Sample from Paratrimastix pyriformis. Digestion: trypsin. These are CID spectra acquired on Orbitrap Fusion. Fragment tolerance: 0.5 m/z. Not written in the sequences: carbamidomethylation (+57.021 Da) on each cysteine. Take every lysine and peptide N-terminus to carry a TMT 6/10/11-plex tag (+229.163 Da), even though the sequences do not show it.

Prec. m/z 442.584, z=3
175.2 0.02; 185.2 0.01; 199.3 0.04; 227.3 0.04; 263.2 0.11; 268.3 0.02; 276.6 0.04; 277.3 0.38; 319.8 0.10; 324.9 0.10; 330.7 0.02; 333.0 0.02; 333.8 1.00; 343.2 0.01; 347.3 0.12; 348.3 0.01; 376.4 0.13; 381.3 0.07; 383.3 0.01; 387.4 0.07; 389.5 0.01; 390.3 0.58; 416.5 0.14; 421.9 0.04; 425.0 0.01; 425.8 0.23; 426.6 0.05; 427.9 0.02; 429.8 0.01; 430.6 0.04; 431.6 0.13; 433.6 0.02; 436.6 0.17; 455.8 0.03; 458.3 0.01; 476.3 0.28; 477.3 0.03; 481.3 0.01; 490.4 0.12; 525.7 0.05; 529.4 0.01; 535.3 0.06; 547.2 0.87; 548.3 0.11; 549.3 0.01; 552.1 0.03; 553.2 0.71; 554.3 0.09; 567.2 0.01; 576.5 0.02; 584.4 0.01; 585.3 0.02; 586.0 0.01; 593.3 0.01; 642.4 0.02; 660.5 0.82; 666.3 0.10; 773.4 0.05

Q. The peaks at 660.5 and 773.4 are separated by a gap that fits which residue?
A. The gap amounts to 112.9; the matching residue is leucine or isoleucine (L/I) at residue mass 113.1.

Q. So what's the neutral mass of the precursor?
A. First m/z − 1.00728, then × 3: 1324.730 Da.

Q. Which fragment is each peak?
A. 347.3 [y3 +ATR]; 476.3 [y4 +E]; 547.2 [y5 +A]; 660.5 [y6 +L]; 330.7 [y6++]; 773.4 [y7 +L]; 387.4 [y7++]; 455.8 [y8++ +H]; 553.2 [b3 +ADH]; 277.3 [b3++]; 666.3 [b4 +L]; 333.8 [b4++]; 390.3 [b5++ +L]; 425.8 [b6++ +A]; 490.4 [b7++ +E]; 525.7 [b8++ +A]; 576.5 [b9++ +T]; 535.3 [b3-H2O]; 381.3 [b5-H2O++]; 436.6 [precursor-H2O+++]; 477.3 [y4 M+1]; 548.3 [y5 M+1]; 554.3 [b3 M+1]

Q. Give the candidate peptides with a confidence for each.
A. ADHLLAEATR, probability 99%

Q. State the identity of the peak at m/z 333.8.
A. The ion at m/z 333.8 is b4++, corresponding to the first 4 residues (ADHL), charge 2+.

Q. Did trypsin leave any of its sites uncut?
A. It has none.

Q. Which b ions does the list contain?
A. b3, b4, b5, b6, b7, b8 and b9.

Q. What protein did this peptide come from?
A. Formimidoyltransferase-cyclodeaminase (PAPYR_10839, A0ABQ8U6W1), residues 510 to 519.